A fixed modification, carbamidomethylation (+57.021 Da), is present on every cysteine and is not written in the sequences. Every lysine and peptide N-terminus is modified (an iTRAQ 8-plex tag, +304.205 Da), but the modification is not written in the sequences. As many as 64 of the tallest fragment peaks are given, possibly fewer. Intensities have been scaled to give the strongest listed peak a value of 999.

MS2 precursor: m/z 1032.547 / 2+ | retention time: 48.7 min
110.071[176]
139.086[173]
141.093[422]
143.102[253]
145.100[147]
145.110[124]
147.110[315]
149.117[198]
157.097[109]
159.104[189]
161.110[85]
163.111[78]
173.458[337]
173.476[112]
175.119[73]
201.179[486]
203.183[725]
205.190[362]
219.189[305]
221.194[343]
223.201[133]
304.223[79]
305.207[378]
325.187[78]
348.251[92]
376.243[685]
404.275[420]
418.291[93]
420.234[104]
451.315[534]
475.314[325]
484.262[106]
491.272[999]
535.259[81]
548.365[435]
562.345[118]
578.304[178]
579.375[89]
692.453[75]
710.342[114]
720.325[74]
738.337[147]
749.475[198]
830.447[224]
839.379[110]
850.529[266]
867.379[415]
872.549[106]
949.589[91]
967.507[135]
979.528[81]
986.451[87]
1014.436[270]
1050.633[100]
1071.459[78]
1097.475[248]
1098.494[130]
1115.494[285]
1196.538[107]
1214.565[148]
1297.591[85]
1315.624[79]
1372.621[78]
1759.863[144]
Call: ADSCEFTVTGLQK
Match probability: 0.99
Share of listed intensity explained: 41% | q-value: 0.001 | Measured neutral mass: 2063.079 Da
Peak labels: 491.272 [b2] | 376.243 [b1] | 451.315 [y1] | 867.379 [b5] | 1115.494 [b7] | 1014.436 [b6] | 850.529 [y5] | 1097.475 [b7-H2O] | 749.475 [y4] | 578.304 [b3] | 1214.565 [b8] | 738.337 [b4] | 562.345 [y2-NH3] | 710.342 [a4] | 839.379 [a5] | 1196.538 [b8-H2O] | 1050.633 [y7] | 348.251 [a1] | 949.589 [y6] | 579.375 [y2] | 986.451 [a6] | 1297.591 [b9-H2O] | 1315.624 [b9] | 1372.621 [b10] | 692.453 [y3] | 720.325 [b4-H2O]

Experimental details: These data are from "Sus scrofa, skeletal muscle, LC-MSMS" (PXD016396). Organism of origin: Sus scrofa domesticus. The digest was prepared with trypsin. Instrument = Orbitrap Fusion; fragmentation = HCD.